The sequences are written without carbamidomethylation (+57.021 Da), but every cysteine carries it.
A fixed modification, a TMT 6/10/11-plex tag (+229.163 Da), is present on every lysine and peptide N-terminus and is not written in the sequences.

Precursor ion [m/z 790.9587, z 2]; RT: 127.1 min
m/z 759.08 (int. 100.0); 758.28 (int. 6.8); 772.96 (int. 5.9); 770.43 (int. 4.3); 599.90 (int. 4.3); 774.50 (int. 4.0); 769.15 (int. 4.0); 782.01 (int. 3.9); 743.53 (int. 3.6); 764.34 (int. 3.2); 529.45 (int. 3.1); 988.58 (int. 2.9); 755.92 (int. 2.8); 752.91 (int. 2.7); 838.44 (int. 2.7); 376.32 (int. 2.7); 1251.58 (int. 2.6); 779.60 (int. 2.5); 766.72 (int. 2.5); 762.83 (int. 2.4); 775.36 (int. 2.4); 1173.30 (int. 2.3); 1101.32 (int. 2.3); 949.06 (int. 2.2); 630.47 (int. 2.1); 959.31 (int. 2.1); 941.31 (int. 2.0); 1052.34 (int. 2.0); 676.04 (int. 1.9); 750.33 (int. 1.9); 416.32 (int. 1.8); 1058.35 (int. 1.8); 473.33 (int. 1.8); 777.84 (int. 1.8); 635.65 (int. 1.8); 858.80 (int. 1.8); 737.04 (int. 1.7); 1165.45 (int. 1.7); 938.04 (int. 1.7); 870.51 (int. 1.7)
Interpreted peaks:
376.32  y1
838.44  y5
416.32  b1
529.45  b2
630.47  b3
743.53  b4
782.01  precursor-H2O++
Putative peptide: WLTLSEVM[Oxidation]K [0.90]
Formula: C67[13C]8H123N13[15N]2O19S | Calculated monoisotopic mass: 1579.9049 Da | Matched intensity: 10% | Cleavages seen: 5 of 8 | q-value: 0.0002 | Organism: Homo sapiens

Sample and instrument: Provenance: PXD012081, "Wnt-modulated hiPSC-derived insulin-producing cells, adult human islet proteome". Taxonomy: Homo sapiens. Recorded for this sample: run type: fraction series; material: hiPSC-derived pancreatic endocrine cells and adult pancreatic islets (mixed in TMT pool); extract: basic pH reversed-phase peptide fraction. The sample was digested using trypsin. Acquisition details: instrument Orbitrap Fusion, fragmentation CID. Fragment tolerance: 0.5 m/z.